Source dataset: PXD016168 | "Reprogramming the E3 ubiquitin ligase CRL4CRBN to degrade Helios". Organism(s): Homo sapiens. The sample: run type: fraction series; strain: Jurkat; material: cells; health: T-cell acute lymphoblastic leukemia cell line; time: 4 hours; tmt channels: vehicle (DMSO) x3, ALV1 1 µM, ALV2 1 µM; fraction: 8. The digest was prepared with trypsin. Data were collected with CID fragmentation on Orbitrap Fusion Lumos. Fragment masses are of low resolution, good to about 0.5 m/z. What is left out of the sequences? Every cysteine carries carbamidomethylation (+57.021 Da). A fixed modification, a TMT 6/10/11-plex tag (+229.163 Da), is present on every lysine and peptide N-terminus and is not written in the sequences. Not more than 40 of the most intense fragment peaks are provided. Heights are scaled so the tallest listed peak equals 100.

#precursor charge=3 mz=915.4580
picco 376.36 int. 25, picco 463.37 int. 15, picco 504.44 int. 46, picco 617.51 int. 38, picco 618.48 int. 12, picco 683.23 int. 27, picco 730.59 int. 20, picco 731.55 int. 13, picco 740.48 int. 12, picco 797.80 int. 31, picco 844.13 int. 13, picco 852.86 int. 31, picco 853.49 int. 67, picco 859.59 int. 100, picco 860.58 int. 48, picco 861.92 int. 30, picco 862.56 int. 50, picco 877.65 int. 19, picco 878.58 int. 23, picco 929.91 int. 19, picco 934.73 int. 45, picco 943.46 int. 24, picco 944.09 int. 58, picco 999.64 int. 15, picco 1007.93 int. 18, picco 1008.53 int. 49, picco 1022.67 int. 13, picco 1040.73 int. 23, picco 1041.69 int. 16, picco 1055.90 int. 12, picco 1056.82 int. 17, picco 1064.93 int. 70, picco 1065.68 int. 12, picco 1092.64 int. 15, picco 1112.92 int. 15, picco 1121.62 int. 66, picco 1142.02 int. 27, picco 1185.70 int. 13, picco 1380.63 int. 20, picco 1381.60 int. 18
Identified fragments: y1 at 376.36, y2 at 504.44, y3 at 617.51, y4 at 730.59, y5 at 877.65, y6 at 1040.73, y9^2 at 683.23, y10^2 at 740.48, y11^2 at 797.80, b7 at 878.58, b12 at 1380.63, b15^2 at 852.86, b16^2 at 934.73, b17^2 at 1007.93, b18^2 at 1064.93, y5-H2O at 859.59, y6-H2O at 1022.67, b15-H2O^2 at 844.13, y3 M+1 at 618.48, y5-H2O M+1 at 860.58, y6 M+1 at 1041.69, b12 M+1 at 1381.60
Proposed peptide: DCGSTGAGTDNDPNIYFLIQK
Confidence in the match: 0.99
Competing matches: -
Formula: C113[13C]8H188N28[15N]2O40S | Theoretical neutral mass: 2743.3529 Da | Mass error: -0.3 ppm | Backbone bonds with an ion: 10 of 20 | Source protein: BEN domain-containing protein 3 (BEND3, Q5T5X7) | Protein positions: 178-198 | Species: Homo sapiens | Order not fixed by the main ion series: D1-A7, G8-D10, P13-I15